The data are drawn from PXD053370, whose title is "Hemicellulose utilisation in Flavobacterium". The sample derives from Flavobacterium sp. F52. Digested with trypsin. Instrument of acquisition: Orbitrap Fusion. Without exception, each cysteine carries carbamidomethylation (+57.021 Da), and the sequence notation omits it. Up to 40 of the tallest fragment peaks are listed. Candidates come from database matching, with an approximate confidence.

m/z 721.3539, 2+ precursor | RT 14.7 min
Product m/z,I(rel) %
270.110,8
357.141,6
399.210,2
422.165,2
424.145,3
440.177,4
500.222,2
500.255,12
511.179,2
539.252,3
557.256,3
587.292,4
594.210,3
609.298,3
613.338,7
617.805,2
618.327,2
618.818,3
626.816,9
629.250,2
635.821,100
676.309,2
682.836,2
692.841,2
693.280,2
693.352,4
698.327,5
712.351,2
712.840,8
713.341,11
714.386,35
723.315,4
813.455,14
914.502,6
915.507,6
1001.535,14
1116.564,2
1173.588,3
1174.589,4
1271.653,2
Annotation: y3 +HSR = 399.21; y4 +T = 500.26; y5 +L = 613.34; y6 +T = 714.39; y7 +V = 813.46; y8 +T = 914.50; y9 +S = 1001.54; y10 +D = 1116.56; y11 +G = 1173.59; y11^2 = 587.29; y12^2 +P = 635.82; y13^2 +N = 692.84; b7 = 629.25; y12-H2O^2 = 626.82; b5-NH3 = 424.15; b6-NH3 = 511.18; prec-H2O^2 = 712.35; prec-NH3^2 = 712.84; int(PGDS) = 357.14; int(PGDSTV) = 557.26; prec-NH3^2 M+1 = 713.34; y8 M+1 = 915.51; y11 M+1 = 1174.59
Putative IDs:
  GNPGDSTVTLTHSR, near certain
Calculated monoisotopic mass: 1440.6957 Da
Precursor mass error: -1.7 ppm
Share of listed intensity explained: 83%
Observed mass: 1440.693 Da
Order not shown by the fragments: H12-R14